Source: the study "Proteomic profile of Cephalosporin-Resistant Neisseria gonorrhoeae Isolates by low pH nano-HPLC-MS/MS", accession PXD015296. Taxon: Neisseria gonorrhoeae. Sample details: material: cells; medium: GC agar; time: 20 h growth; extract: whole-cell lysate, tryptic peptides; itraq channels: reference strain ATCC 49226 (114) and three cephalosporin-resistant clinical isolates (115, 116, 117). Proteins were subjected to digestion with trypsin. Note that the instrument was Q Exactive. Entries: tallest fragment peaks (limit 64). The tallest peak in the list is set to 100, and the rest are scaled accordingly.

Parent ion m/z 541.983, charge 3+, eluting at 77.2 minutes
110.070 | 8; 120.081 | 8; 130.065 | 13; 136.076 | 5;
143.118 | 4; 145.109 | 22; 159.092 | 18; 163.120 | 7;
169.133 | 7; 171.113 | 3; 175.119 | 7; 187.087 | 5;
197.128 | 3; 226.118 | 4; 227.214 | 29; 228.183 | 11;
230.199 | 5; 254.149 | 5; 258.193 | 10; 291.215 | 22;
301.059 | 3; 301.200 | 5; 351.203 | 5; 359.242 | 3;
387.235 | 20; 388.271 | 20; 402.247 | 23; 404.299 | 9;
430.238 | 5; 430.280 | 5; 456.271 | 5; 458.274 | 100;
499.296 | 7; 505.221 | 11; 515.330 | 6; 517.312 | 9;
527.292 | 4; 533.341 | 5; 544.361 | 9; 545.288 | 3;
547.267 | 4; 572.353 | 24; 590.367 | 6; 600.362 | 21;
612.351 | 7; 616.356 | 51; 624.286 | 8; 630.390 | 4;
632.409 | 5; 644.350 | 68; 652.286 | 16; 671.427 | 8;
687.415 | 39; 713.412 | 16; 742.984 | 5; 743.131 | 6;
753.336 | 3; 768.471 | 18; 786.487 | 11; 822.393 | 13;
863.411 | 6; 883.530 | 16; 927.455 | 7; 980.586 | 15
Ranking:
* (+144.10)-LEAWPPVGLEK(+144.10)P	high
Calculated monoisotopic mass: 1622.9276 Da
Intensity explained: 63%
Bond coverage: 10 of 11
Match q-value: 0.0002
Species: Neisseria gonorrhoeae
Measured neutral mass: 1622.927 Da
Peak labels:
internal GL-CO	143.118
tag ion	145.109
imm. W	159.092
internal PV-CO	169.133
internal GL	171.113
internal PV	197.128
a1	230.199
internal PVG	254.149
b1	258.193
internal PPVG	351.203
a2	359.242
b2	387.235
y2	388.271
internal EK(+144.10)	402.247
a3	430.280
b3	458.274
y3-H2O	499.296
internal LEK(+144.10)	515.330
y3	517.312
internal GLEK(+144.10)	572.353
a4	616.356
y4	630.390
b4	644.350
y5	687.415
y6-H2O	768.471
y6	786.487
y7	883.530
y8	980.586